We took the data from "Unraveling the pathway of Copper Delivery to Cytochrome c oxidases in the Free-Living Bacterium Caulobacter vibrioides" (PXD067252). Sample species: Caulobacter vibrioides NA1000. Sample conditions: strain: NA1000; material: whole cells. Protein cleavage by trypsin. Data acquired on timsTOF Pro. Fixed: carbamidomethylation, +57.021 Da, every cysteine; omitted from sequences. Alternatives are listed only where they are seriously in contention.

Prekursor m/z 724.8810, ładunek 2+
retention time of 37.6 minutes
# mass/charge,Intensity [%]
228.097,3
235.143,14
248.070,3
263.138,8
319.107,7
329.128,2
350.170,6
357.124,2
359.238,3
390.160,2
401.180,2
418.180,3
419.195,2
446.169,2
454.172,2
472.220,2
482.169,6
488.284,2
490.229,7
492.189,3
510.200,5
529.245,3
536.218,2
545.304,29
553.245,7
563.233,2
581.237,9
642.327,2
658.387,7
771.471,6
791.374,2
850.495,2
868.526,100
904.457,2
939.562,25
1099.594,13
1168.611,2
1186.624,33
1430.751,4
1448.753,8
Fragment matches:
- a2, 235.143
- internal-SC, 248.070
- b2, 263.138
- internal-SCA, 319.107
- internal-CAP, 329.128
- b3, 350.170
- y3, 359.238
- y4, 488.284
- b4-18, 492.189
- b4, 510.200
- y5, 545.304
- a5, 553.245
- b5-18, 563.233
- b5, 581.237
- y6, 658.387
- y7, 771.471
- b7, 791.374
- y8, 868.526
- b8, 904.457
- y9, 939.562
- y10, 1099.594
- y11-18, 1168.611
- y11, 1186.624
- precursor, 1448.753
Call: YVSCAPLIGEAIR - 99%
PTMs: only the fixed ones
Precursor error: -1.3 ppm
Cleavages seen: 9 of 12
Protein's organism: Caulobacter vibrioides
Neutral mass: 1447.747 Da
Order not shown by the fragments: Y1-V2, A11-R13